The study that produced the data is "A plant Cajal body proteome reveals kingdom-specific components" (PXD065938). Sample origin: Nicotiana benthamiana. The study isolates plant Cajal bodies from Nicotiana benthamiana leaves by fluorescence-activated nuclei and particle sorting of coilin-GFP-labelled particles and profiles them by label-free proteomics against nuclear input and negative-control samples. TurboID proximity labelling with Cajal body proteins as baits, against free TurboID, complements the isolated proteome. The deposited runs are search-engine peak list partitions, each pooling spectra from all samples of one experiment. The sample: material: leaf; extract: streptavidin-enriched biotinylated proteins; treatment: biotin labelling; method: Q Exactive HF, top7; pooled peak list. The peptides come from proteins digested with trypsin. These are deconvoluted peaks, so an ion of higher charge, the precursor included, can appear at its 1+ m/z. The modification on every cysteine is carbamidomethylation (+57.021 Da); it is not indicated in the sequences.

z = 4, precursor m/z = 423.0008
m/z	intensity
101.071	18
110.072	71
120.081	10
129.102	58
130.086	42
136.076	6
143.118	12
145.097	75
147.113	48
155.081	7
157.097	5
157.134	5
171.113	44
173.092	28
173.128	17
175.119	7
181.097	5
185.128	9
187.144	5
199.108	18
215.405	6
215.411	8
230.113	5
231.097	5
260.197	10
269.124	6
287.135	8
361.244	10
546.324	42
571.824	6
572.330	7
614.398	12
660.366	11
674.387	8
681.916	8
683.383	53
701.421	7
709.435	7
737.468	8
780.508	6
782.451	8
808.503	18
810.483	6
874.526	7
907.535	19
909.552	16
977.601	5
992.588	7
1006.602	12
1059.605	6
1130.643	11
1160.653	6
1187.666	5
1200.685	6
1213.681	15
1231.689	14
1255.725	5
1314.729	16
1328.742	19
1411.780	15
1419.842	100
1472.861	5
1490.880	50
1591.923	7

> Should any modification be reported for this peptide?
None to report.

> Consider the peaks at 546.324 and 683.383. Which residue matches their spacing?
The two peaks differ by 137.059; this matches histidine (H), residue mass 137.059.

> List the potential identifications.
PTAGTLRPIVHGQTLK - fairly confident or PTAGSLRPILHGQTLK - doubtful
More than one peptide fits the precursor and some of the fragments.

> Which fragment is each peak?
101.071: imm Q; 110.072: imm H; 129.102: y1-H2O; 130.086: y1-NH3; 145.097: int(TA-CO); 147.113: y1; 155.081: int(TA-H2O); 171.113: a2; 173.092: int(TA); 181.097: b2-H2O; 199.108: b2; 230.113: int(QT); 260.197: y2; 269.124: int(GQT-H2O); 287.135: int(GQT); 361.244: y3; 546.324: y5; 572.330: b11++; 681.916: y12++; 683.383: y6; 701.421: y13-H2O++; 782.451: y7; 907.535: b9; 992.588: y9; 1006.602: b10; 1200.685: b12; 1328.742: b13; 1411.780: b14-H2O; 1419.842: y13; 1472.861: y14-H2O; 1490.880: y14; 1591.923: y15

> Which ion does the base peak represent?
m/z 1419.842 is assigned as y13, that is, the last 13 residues (GTLRPIVHGQTLK), charge 1+.

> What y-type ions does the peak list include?
y1, y2, y3, y5, y6, y7, y9, y12, y13, y14 and y15.

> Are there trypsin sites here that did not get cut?
None.